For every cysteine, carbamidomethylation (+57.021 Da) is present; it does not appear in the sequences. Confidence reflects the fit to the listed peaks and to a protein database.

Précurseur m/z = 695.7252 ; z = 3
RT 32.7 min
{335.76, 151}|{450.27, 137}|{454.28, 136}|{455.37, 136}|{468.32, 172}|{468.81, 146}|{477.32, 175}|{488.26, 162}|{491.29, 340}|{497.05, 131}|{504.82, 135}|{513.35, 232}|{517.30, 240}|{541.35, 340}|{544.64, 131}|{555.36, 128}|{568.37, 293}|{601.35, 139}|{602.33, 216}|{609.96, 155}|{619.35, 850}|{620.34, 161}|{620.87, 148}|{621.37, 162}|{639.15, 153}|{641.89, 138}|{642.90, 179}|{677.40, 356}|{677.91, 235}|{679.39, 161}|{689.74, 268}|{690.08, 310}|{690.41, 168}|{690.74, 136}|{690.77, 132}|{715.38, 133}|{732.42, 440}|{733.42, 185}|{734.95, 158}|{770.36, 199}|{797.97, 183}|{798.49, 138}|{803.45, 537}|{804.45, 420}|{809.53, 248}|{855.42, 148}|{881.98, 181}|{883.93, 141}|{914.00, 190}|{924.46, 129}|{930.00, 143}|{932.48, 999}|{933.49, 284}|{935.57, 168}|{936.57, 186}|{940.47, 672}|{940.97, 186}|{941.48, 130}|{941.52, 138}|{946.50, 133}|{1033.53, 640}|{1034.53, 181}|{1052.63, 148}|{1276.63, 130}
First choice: LLKVNQIGSVTEAIQACKL
Estimated probability: 99%
Mods: only the fixed ones | Formula: C91H161N25O28S | Monoisotopic mass: 2084.1664 Da | Mass error: -6.0 ppm | Intensity explained: 56% | Bonds covered: 11 of 18 | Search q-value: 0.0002 | Species: Homo sapiens | Observed mass: 2084.154 Da
Ion assignments:
454.28 b4+
468.32 b9-H2O++
477.32 b9++
491.29 y4+
517.30 y9++
568.37 b5+
601.35 y5-H2O+ or y11-H2O++
602.33 y5-NH3+
619.35 y5+
620.34 y5+ isotope
639.15 y12++
641.89 b12++
677.40 b13++
679.39 b6-NH3+
690.08 parent-H2O+++
715.38 y6-NH3+
732.42 y6+
733.42 y6+ isotope
797.97 b15++
803.45 y7+
809.53 b7+
930.00 y17++
932.48 y8+
933.49 y8+ isotope
935.57 b9-H2O+
1033.53 y9+
1034.53 y9+ isotope
1052.63 b10+
1276.63 y12+

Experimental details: The specimen is from Homo sapiens. Digested with chymotrypsin. Run on timsTOF Pro 2. The fragment scans are low resolution (about ±0.5 m/z).